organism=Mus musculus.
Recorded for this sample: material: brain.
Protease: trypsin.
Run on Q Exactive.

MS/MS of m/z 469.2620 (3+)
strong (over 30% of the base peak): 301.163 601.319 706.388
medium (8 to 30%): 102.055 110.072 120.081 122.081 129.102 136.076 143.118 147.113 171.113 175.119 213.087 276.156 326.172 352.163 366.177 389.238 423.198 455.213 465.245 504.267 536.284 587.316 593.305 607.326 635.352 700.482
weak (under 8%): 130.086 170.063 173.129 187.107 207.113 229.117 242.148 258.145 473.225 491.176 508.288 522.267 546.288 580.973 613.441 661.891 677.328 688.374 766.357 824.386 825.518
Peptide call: LN(+0.98)HVAVAVPDLEK, highly likely, 95%
Error: +2.1 ppm
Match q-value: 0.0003
Protein match: Methylmalonyl-CoA epimerase, mitochondrial (Mcee, Q9D1I5)
Location: 50-62
Neutral mass: 1404.764 Da
Ion assignments: immonium E (102.055), immonium H (110.072), y1-H2O (129.102), y1-NH3 (130.086), int VA-CO (143.118), y1 (147.113), int VA (171.113), int PD (213.087), b2 (229.117), int AVA (242.148), y2-H2O (258.145), y2 (276.156), y5^2 (301.163), int PDL (326.172), int N(+0.98)HV (352.163), b3 (366.177), y3 (389.238), int N(+0.98)HVA (423.198), int PDLE (455.213), b4 (465.245), y4 (504.267), a5 (508.288), b5 (536.284), y5 (601.319), b6 (635.352), b7-H2O (688.374), b7 (706.388)